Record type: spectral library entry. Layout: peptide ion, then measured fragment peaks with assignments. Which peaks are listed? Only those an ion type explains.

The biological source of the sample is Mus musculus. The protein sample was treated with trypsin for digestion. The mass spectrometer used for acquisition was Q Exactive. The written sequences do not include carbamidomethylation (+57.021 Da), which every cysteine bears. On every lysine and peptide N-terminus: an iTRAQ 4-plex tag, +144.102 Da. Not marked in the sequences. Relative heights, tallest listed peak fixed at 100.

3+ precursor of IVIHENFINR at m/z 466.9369
mz=102.055 relInt=7 assignment=Imm-E
mz=110.071 relInt=100 assignment=Imm-H
mz=120.081 relInt=12 assignment=Imm-F
mz=145.108 relInt=14 assignment=cleaved tag
mz=158.093 relInt=4 assignment=y(1)-NH3
mz=175.119 relInt=23 assignment=y(1)
mz=185.165 relInt=5 assignment=internal VI-CO
mz=213.159 relInt=4 assignment=internal VI
mz=226.082 relInt=4 assignment=internal EN-H2O
mz=230.198 relInt=6 assignment=a(1)
mz=234.124 relInt=8 assignment=internal NF-CO
mz=244.093 relInt=7 assignment=internal EN
mz=258.193 relInt=19 assignment=b(1)
mz=262.119 relInt=7 assignment=internal NF
mz=272.135 relInt=20 assignment=y(2)-NH3
mz=289.162 relInt=17 assignment=y(2)
mz=304.206 relInt=27 assignment=b(4)(2+)
mz=329.267 relInt=5 assignment=a(2)
mz=357.262 relInt=72 assignment=b(2)
mz=368.727 relInt=11 assignment=b(5)(2+)
mz=373.150 relInt=4 assignment=internal ENF-H2O
mz=375.202 relInt=4 assignment=internal NFI
mz=385.219 relInt=6 assignment=y(3)-NH3
mz=391.161 relInt=6 assignment=internal ENF
mz=402.246 relInt=22 assignment=y(3)
mz=425.749 relInt=17 assignment=b(6)(2+)
mz=442.351 relInt=13 assignment=a(3)
mz=465.233 relInt=10 assignment=y(7)(2+)
mz=470.346 relInt=63 assignment=b(3)
mz=549.314 relInt=23 assignment=y(4)
mz=579.412 relInt=4 assignment=a(4)
mz=607.405 relInt=4 assignment=b(4)
mz=646.331 relInt=10 assignment=y(5)-NH3
mz=663.357 relInt=43 assignment=y(5)
mz=774.390 relInt=8 assignment=y(6)-H2O
mz=775.376 relInt=8 assignment=y(6)-NH3
mz=792.400 relInt=33 assignment=y(6)
mz=929.458 relInt=7 assignment=y(7)
Confidence in the match: secure

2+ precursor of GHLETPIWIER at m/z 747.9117
mz=110.071 relInt=67 assignment=Imm-H
mz=145.108 relInt=20 assignment=cleaved tag
mz=158.092 relInt=11 assignment=y(1)-NH3
mz=159.092 relInt=42 assignment=Imm-W
mz=174.135 relInt=17 assignment=a(1)
mz=175.119 relInt=88 assignment=y(1)
mz=183.149 relInt=25 assignment=internal PI-CO
mz=202.129 relInt=28 assignment=b(1)
mz=211.144 relInt=24 assignment=internal PI
mz=223.155 relInt=22 assignment=internal HL-CO
mz=243.134 relInt=11 assignment=internal LE
mz=251.150 relInt=20 assignment=internal HL
mz=272.176 relInt=22 assignment=internal IW-CO
mz=287.135 relInt=15 assignment=y(2)-NH3
mz=300.171 relInt=15 assignment=internal IW
mz=304.161 relInt=15 assignment=y(2)
mz=311.195 relInt=66 assignment=a(2)
mz=312.192 relInt=10 assignment=internal TPI
mz=339.189 relInt=100 assignment=b(2)
mz=397.224 relInt=37 assignment=internal PIW
mz=400.219 relInt=8 assignment=y(3)-NH3
mz=417.245 relInt=12 assignment=y(3)
mz=424.279 relInt=26 assignment=a(3)
mz=452.274 relInt=32 assignment=b(3)
mz=498.272 relInt=8 assignment=internal TPIW
mz=510.307 relInt=9 assignment=internal PIWI
mz=581.317 relInt=35 assignment=b(4)
mz=586.299 relInt=16 assignment=y(4)-NH3
mz=603.325 relInt=20 assignment=y(4)
mz=639.350 relInt=8 assignment=internal PIWIE
mz=664.354 relInt=28 assignment=b(5)-H2O
mz=682.365 relInt=14 assignment=b(5)
mz=796.436 relInt=11 assignment=y(6)-NH3
mz=813.462 relInt=71 assignment=y(6)
mz=892.502 relInt=15 assignment=b(7)
mz=914.510 relInt=49 assignment=y(7)
mz=1025.541 relInt=12 assignment=y(8)-H2O
mz=1043.552 relInt=73 assignment=y(8)
mz=1156.636 relInt=58 assignment=y(9)
mz=1293.695 relInt=15 assignment=y(10)
Confidence in the match: secure

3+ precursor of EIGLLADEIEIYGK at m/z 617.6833
mz=102.055 relInt=13 assignment=Imm-E
mz=136.076 relInt=26 assignment=Imm-Y
mz=145.108 relInt=9 assignment=cleaved tag
mz=187.071 relInt=8 assignment=internal AD
mz=215.139 relInt=13 assignment=internal EI-CO
mz=217.082 relInt=3 assignment=internal DE-CO
mz=225.123 relInt=3 assignment=internal EI-H2O
mz=243.134 relInt=12 assignment=internal EI
mz=245.077 relInt=15 assignment=internal DE
mz=246.156 relInt=4 assignment=a(1)
mz=256.153 relInt=4 assignment=y(3)(2+)
mz=274.152 relInt=12 assignment=b(1)
mz=291.215 relInt=29 assignment=y(1)
mz=300.155 relInt=7 assignment=internal LAD
mz=316.114 relInt=4 assignment=internal ADE
mz=348.236 relInt=91 assignment=y(2)
mz=387.235 relInt=8 assignment=b(2)
mz=444.257 relInt=25 assignment=b(3)
mz=511.300 relInt=100 assignment=y(3)
mz=529.347 relInt=18 assignment=a(4)
mz=557.342 relInt=76 assignment=b(4)
mz=624.383 relInt=32 assignment=y(4)
mz=642.431 relInt=3 assignment=a(5)
mz=670.426 relInt=50 assignment=b(5)
mz=735.415 relInt=11 assignment=y(5)-H2O
mz=741.465 relInt=23 assignment=b(6)
mz=753.426 relInt=27 assignment=y(5)
mz=856.490 relInt=52 assignment=b(7)
mz=866.509 relInt=4 assignment=y(6)
mz=957.539 relInt=6 assignment=a(8)
mz=985.533 relInt=56 assignment=b(8)
mz=1098.623 relInt=6 assignment=b(9)
mz=1227.655 relInt=7 assignment=b(10)
Confidence in the match: secure